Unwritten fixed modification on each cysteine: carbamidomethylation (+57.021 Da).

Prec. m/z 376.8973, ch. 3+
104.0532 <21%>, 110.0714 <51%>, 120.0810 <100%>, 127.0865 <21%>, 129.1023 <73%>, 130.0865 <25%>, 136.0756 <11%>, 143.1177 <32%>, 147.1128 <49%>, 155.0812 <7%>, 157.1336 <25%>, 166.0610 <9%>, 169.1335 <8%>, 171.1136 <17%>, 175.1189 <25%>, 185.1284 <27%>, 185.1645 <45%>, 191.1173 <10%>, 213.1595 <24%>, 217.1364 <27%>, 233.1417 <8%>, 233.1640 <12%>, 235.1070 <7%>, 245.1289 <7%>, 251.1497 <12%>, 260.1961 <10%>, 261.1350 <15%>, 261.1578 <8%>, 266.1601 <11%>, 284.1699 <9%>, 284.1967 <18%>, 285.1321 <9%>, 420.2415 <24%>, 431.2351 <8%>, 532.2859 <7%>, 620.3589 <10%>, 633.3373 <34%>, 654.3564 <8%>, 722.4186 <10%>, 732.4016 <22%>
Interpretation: LAVLVTTFHK 0.99
Molecular formula: C54H89N13O13
Theoretical neutral mass: 1127.6703 Da
Explained intensity: 69%
Bonds covered: 8 of 9
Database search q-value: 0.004
Neutral mass: 1127.670 Da
Specificity: one end was not made by the enzyme
Order taken from the database: L1-A2
Fragment annotation:
imm(H) 110.0714
imm(F) 120.0810
y1-H2O 129.1023
y1-NH3 130.0865
int. AV-CO 143.1177
y1 147.1128
a2 157.1336
int. AV 171.1136
b2 185.1284
int. VL-CO 185.1645
int. VL 213.1595
y2-H2O 266.1601
y2 284.1699
b3 284.1967
int. FH 285.1321
y3 431.2351
y4 532.2859
y5 633.3373
y6 732.4016

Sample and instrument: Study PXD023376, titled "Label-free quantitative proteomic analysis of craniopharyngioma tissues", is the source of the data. Organism(s): Homo sapiens. Experimental condition: material: tumor tissue; clinical group: adamantinomatous craniopharyngioma. Enzyme used for proteolysis: trypsin. Fragment spectra were generated by HCD and measured on Q Exactive Plus.